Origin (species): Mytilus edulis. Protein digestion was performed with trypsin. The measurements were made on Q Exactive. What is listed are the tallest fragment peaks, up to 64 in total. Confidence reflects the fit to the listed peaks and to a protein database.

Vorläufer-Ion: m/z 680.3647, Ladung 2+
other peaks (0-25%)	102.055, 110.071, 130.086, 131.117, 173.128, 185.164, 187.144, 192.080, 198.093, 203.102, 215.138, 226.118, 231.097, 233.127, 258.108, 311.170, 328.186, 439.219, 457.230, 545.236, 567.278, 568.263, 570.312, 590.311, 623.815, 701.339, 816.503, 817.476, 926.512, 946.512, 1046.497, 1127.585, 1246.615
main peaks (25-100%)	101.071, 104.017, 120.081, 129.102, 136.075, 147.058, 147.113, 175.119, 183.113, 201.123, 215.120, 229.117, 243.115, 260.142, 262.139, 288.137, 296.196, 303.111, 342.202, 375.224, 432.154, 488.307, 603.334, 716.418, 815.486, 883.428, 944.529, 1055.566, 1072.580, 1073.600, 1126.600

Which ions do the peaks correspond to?
147.113: y1, 262.139: y2, 375.224: y3, 488.307: y4, 603.334: y5, 716.418: y6, 815.486: y7, 944.529: y8, 1072.580: y9, 623.815: y10²⁺, 288.137: b2, 545.236: b4, 129.102: y1-H2O, 130.086: y1-NH3, 926.512: y8-H2O, 1055.566: y9-NH3, 260.142: a2, 328.186: VLD internal, 342.202: EVL internal, 432.154: C[Propionamide]QE internal, 457.230: EVLD internal, 101.071: imm Q, 102.055: imm E

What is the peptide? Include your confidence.
  IC[Propionamide]QEVLDLLDK, 90%

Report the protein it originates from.
YWHAB_Q_Z (MEDL_42393, A0A8S3TGS3), residues 101 to 111.

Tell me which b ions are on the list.
b2 and b4.

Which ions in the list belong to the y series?
y1, y2, y3, y4, y5, y6, y7, y8, y9 and y10.